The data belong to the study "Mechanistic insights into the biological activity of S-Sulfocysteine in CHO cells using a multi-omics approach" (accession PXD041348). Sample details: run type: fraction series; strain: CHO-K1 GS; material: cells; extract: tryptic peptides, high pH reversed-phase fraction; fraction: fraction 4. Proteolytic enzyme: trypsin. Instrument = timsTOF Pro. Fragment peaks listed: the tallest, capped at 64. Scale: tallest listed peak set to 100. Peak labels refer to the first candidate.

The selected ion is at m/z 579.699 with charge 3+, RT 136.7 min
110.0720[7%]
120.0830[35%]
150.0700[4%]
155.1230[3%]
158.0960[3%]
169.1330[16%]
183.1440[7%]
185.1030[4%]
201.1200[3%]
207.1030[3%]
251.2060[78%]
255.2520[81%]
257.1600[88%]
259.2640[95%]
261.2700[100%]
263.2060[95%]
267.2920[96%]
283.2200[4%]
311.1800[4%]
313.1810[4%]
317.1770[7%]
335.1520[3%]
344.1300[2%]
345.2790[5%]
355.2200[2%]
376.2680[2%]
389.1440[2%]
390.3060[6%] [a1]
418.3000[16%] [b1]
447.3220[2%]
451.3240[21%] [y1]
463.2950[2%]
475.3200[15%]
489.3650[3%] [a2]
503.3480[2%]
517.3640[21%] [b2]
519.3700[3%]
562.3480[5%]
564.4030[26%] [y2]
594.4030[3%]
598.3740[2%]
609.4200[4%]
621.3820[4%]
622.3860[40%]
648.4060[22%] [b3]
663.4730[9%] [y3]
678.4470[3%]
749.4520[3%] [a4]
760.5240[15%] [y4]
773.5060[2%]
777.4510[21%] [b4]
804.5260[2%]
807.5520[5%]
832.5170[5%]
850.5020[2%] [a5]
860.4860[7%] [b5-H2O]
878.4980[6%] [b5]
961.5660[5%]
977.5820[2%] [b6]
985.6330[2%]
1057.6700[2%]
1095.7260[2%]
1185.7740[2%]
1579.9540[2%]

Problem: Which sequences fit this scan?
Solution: [TMTpro]-IVMETVPVLK[TMTpro] - confident